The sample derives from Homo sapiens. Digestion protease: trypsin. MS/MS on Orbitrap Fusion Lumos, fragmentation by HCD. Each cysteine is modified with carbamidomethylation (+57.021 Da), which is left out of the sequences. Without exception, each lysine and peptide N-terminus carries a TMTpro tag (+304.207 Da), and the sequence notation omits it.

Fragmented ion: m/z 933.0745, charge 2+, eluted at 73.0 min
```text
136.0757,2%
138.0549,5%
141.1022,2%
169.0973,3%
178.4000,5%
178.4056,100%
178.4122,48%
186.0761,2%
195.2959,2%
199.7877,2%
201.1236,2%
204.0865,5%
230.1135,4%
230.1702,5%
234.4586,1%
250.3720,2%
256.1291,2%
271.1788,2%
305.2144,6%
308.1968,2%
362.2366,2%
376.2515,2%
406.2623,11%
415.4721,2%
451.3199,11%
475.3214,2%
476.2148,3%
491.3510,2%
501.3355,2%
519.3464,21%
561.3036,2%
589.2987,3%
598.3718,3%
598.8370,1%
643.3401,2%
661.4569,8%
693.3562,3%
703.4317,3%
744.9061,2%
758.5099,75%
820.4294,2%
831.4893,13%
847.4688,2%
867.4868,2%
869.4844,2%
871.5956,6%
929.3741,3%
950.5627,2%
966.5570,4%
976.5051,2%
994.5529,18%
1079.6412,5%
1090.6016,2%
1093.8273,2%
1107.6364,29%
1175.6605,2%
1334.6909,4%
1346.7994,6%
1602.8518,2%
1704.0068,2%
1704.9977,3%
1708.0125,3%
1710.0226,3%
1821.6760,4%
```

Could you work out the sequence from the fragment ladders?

The precursor ion (m/z 933.0745, charge 2+) has a neutral mass of 1864.134 Da.

The y ladder begins at 19.018 (water plus a proton) and is read from the C-terminus:
y1 451.3199: +432.3021 = K(+304.21)
y3 661.4569: +210.1370 = a mass that would fit L/I + P
y4 758.5099: +97.0530 = P
y5 871.5956: +113.0857 = L/I
y(n) 1346.7994: +475.2038 = unidentified residues
From the final y ion to the full peptide (MH+): 518.34 = a mass that would fit L/I + T, after taking off the terminal +304.21

b series, N-terminal end first, starting from the mass of a proton (1.007):
b1 406.2623: +405.2550 = T with the terminal +304.21
b2 519.3464: +113.0841 = L/I
b4 703.4317: +184.0853 = a mass that would fit P + S
b5 831.4893: +128.0576 = Q
b6 994.5529: +163.0636 = Y
b7 1107.6364: +113.0835 = L/I

Combined: TL<gap 184.0853>QYLP<gap 210.1370>K. These steps give only the mass of each gap. Each L may be isoleucine.

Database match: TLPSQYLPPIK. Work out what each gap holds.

Gap 184.0853 -> PS (184.085)
Gap 210.1370 -> PI (210.137)
The peptide's calculated mass is 1864.132 Da.

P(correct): 99%
Peak identities:
- 136.0757: immonium Y
- 305.2144: intact tag
- 308.1968: internal LPP
- 406.2623: b1
- 451.3199: y1
- 476.2148: internal PSQY
- 491.3510: a2
- 501.3355: b2-H2O
- 519.3464: b2
- 589.2987: internal PSQYL
- 661.4569: y3
- 703.4317: b4
- 758.5099: y4
- 831.4893: b5
- 871.5956: y5
- 966.5570: a6
- 994.5529: b6
- 1079.6412: a7
- 1090.6016: b7-NH3
- 1107.6364: b7
- 1346.7994: y9